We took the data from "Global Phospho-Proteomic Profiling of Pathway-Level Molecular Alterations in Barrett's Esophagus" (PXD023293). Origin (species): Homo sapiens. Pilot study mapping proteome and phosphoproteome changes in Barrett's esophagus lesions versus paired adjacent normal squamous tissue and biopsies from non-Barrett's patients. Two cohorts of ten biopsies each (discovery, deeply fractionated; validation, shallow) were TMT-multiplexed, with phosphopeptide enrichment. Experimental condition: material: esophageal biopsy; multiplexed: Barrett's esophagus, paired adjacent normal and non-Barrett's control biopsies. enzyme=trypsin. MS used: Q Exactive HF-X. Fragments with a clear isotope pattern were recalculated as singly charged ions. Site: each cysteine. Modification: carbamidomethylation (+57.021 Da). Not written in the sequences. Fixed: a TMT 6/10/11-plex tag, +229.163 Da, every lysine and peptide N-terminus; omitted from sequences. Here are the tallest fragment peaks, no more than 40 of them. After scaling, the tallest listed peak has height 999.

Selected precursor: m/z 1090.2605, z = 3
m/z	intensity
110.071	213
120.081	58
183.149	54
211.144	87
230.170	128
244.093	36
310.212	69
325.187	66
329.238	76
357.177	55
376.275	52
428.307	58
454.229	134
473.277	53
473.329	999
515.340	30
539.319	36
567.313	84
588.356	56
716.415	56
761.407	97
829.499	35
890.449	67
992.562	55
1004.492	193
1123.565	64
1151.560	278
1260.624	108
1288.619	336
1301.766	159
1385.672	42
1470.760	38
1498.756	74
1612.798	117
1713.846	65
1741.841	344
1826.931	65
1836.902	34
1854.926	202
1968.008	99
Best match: VVSMDENFHPLNELIPLVYIQDPK [confident]
Modified residues: only the fixed ones
Calculated monoisotopic mass: 3267.7619 Da
Matched intensity: 99%
Backbone bonds with an ion: 20 of 23
Source protein: Alpha-2-macroglobulin (A2M, P01023)
Location: 148-171
Species: Homo sapiens
Neutral mass: 3267.760 Da
Residues the ladder does not order: M4-D5, P16-V18
Annotated peaks: 376.28: y1, 473.33: y2, 588.36: y3, 716.42: y4, 829.50: y5, 992.56: y6, 1301.77: y9, 1470.76: y23²⁺, 329.24: b1, 428.31: b2, 515.34: b3, 761.41: b5, 890.45: b6, 1004.49: b7, 1151.56: b8, 1288.62: b9, 1385.67: b10, 1498.76: b11, 1612.80: b12, 1741.84: b13, 1854.93: b14, 1968.01: b15, 1836.90: b14-H2O, 1123.57: a8, 1260.62: a9, 1713.85: a13, 1826.93: a14, 183.15: int. PL-CO, 211.14: int. PL, 244.09: int. EN, 310.21: int. PLV, 325.19: int. PLN, 357.18: int. LNE, 454.23: int. PLNE, 473.28: int. PLVY, 567.31: int. PLNEL, 110.07: imm(H), 120.08: imm(F), 230.17: intact tag